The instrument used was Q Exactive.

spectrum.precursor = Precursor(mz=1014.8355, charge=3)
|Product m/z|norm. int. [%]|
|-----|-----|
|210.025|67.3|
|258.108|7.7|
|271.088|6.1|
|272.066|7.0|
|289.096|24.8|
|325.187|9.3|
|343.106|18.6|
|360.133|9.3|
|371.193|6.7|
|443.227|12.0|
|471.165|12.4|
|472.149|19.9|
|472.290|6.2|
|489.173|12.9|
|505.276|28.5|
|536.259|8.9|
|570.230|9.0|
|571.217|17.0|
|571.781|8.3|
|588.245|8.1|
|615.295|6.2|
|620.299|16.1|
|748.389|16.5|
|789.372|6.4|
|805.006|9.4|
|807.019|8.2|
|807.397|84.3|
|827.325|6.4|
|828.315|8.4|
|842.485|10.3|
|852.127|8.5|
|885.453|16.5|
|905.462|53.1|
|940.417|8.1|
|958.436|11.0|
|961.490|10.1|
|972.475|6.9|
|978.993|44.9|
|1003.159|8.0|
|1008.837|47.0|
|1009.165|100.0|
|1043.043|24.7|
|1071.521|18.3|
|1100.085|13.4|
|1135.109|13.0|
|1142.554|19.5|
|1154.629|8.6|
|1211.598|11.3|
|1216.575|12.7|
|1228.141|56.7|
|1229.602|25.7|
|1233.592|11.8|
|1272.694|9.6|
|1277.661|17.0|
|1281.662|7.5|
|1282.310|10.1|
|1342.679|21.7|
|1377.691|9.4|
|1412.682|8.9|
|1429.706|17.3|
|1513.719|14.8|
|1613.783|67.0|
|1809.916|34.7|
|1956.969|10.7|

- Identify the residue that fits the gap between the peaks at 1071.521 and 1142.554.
  The residue matching the gap of 71.033 is alanine (A), residue mass 71.037.

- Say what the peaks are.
  505.276 is y5; 620.299 is y6; 748.389 is y7; 885.453 is y8; 443.227 is y8(2+); 1071.521 is y10; 536.259 is y10(2+); 1142.554 is y11; 571.781 is y11(2+); 1229.602 is y12; 615.295 is y12(2+); 1342.679 is y13; 1809.916 is y18; 905.462 is y18(2+); 1956.969 is y19; 978.993 is y19(2+); 1043.043 is y20(2+); 1135.109 is y22(2+); 1228.141 is y24(2+); 1277.661 is y25(2+); 1377.691 is y27(2+); 289.096 is b2; 360.133 is b3; 489.173 is b4; 588.245 is b5; 958.436 is b9; 1233.592 is b11; 1429.706 is b13; 1613.783 is b15; 807.397 is b15(2+); 1211.598 is y12-H2O; 271.088 is b2-H2O; 272.066 is b2-NH3; 343.106 is b3-NH3; 471.165 is b4-H2O; 472.149 is b4-NH3; 570.230 is b5-H2O; 571.217 is b5-NH3; 827.325 is b8-H2O; 828.315 is b8-NH3; 940.417 is b9-H2O; 1216.575 is b11-NH3; 1412.682 is b13-NH3; 1008.837 is p-H2O(3+); 1009.165 is p-NH3(3+); 258.108 is internal GEA; 371.193 is internal GEAL; 472.290 is internal KFPV

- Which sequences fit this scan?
  QC(cam)AEVGEALKFPVPSSLSAGEHKDATASR
Estimated confidence: firm, 99%

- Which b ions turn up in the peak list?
  b2, b3, b4, b5, b9, b11, b13 and b15.